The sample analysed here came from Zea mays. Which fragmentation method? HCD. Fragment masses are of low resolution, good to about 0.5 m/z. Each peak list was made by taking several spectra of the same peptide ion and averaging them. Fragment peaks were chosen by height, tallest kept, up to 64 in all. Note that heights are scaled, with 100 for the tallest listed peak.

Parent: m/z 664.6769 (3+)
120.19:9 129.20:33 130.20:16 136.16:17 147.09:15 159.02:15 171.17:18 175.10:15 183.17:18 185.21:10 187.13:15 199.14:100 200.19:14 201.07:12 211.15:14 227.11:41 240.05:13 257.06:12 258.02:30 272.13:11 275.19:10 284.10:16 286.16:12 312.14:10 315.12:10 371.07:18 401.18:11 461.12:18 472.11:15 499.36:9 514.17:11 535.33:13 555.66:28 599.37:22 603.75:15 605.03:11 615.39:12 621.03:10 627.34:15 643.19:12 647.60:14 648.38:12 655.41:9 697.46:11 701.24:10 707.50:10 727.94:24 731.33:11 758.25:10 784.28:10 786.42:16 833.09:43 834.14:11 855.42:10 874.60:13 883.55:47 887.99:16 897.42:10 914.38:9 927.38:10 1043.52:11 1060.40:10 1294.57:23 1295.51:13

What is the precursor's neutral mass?
Result 1991.009 Da; calc: (m/z − 1.00728) × 3.

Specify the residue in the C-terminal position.
Lysine, i.e. K.

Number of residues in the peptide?
Residue count: 16.

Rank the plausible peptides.
LITPIC[Carbamidomethyl]PHYAEHVWQK, 99%

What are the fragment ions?
129.20 is y1-18, 136.16 is immonium Y, 147.09 is y1, 159.02 is immonium W, 199.14 is a2, 227.11 is b2, 257.06 is y2-18, 258.02 is y2-17, 275.19 is y2, 461.12 is y3, 555.66 is y13^3, 599.37 is y9^2, 697.46 is y5, 727.94 is y11^2, 784.28 is y12^2, 833.09 is y13^2, 883.55 is y14^2, 897.42 is y7, 914.38 is b15-18^2 or b8-18, 1060.40 is y8, 1294.57 is y10

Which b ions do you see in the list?
b2.